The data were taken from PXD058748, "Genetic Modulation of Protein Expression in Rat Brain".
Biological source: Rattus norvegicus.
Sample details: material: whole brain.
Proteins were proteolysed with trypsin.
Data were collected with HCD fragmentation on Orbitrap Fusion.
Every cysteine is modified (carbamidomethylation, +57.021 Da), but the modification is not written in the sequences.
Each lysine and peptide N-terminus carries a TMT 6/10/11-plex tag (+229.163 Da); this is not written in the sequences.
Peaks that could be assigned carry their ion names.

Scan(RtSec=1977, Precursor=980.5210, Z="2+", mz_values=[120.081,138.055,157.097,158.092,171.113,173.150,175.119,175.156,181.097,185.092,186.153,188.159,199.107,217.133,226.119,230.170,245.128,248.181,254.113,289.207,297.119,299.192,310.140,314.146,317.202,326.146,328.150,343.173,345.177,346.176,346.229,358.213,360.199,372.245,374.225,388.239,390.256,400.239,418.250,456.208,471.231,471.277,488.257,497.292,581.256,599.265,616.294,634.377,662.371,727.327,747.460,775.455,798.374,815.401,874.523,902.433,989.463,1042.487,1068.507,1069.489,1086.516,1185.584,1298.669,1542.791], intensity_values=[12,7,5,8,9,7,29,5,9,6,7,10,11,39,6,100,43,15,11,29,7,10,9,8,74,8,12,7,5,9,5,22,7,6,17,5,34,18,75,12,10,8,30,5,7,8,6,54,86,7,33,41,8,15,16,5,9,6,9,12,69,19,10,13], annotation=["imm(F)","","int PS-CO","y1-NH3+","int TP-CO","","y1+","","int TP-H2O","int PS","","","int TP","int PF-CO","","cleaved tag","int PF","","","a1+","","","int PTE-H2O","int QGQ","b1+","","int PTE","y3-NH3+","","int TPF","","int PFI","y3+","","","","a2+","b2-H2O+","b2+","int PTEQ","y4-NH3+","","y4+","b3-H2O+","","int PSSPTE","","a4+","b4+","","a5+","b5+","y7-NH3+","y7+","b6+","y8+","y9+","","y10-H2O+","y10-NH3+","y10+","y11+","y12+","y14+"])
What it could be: {"STPFIVPSSPTEQGQR": 0.99}
Modified residues: only the fixed ones
Bond coverage: 11 of 15
From protein: TP53-binding protein 1 (Tp53bp1, F1M842)
Protein's organism: Rattus norvegicus
Neutral mass: 1959.027 Da